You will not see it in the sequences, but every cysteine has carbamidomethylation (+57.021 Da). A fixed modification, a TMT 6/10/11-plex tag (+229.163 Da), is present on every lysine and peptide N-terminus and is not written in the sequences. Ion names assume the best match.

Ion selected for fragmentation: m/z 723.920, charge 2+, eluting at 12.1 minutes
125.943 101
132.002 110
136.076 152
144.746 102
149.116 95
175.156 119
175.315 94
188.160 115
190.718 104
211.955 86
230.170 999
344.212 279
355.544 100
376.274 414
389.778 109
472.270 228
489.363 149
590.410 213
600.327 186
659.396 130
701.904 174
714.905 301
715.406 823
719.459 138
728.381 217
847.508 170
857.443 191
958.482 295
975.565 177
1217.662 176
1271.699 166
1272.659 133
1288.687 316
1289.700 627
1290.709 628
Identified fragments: 376.274: y1 +K, 489.363: y2 +L, 590.410: y3 +T, 719.459: y4 +E, 847.508: y5 +Q, 975.565: y6 +Q, 344.212: b1 +N, 472.270: b2 +Q, 600.327: b3 +Q, 728.381: b4 +Q, 857.443: b5 +E, 958.482: b6 +T, 714.905: precursor-H2O++, 715.406: precursor-NH3++, 230.170: whole tag
Potential peptides:
* NQQQETLK (prob. 0.99)
Modifications: only the fixed ones | Formula: C56[13C]8H109N15[15N]2O20 | Explained intensity: 57% | Bond coverage: 7 of 7 | Taxon: Gallus gallus | Stretches of unproven order: none

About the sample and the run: The sample was prepared from Gallus gallus. Recorded for this sample: strain: specific-pathogen-free chicken; material: bursa of Fabricius; fraction: 8. The peptides come from proteins digested with trypsin. Setup: Q Exactive Plus, HCD.